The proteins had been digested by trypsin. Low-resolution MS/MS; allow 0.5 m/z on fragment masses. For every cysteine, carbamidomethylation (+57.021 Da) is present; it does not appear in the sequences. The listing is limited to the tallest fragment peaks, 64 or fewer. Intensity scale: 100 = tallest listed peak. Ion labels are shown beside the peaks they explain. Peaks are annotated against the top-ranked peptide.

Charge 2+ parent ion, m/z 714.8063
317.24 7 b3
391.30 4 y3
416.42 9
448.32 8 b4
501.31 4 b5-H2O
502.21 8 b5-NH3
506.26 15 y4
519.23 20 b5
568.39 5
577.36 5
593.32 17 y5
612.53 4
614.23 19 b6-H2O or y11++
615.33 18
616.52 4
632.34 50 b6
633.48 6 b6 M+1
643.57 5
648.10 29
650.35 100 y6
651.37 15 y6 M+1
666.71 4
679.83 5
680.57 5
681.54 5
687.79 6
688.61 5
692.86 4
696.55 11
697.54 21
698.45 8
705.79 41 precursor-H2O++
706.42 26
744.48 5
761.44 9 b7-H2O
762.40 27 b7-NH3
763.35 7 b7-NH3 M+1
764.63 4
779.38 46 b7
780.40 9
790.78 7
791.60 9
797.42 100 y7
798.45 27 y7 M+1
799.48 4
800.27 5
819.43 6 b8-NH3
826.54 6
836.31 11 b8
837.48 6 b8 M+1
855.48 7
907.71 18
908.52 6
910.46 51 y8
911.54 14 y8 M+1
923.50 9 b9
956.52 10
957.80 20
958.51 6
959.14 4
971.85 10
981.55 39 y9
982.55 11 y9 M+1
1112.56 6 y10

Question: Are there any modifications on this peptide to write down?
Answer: None to report.

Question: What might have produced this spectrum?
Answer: DSNMALFGSDTDR (0.99)

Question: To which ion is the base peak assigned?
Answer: m/z 650.35 is due to y6, that is, the last 6 residues (GSDTDR), charge 1+.